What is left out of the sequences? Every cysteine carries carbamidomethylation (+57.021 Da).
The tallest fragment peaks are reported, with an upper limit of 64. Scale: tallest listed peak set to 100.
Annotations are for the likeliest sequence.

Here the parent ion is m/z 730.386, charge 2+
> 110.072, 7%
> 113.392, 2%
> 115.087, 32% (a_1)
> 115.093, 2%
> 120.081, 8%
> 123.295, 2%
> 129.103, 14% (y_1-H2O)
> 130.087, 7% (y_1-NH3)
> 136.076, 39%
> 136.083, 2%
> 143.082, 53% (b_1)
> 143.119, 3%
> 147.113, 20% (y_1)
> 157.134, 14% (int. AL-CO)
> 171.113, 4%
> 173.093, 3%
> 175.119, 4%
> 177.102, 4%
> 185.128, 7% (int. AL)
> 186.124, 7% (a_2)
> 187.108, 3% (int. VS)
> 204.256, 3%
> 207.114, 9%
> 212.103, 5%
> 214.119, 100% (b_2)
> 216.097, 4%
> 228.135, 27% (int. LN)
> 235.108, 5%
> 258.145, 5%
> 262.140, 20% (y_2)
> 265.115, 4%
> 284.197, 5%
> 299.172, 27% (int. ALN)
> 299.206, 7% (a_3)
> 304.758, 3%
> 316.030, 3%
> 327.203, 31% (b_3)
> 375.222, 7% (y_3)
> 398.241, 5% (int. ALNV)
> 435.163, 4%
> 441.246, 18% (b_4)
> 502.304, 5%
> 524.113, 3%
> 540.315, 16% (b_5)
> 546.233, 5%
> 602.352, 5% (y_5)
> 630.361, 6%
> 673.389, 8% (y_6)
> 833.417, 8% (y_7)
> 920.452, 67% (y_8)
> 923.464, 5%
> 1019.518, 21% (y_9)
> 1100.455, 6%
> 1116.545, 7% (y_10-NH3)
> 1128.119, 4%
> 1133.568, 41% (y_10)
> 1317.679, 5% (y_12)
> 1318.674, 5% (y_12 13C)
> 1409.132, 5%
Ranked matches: {"[+43.0058]-VALNVSCANLLDK": 0.99}
Molecular formula: C61H106N18O21S
Calculated mass: 1458.7501 Da
Explained intensity: 78%
Bond coverage: 11 of 12
Order taken from the database: N9-L10

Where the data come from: Sample origin: Homo sapiens. Protease for the digest: trypsin. Fragmented using HCD.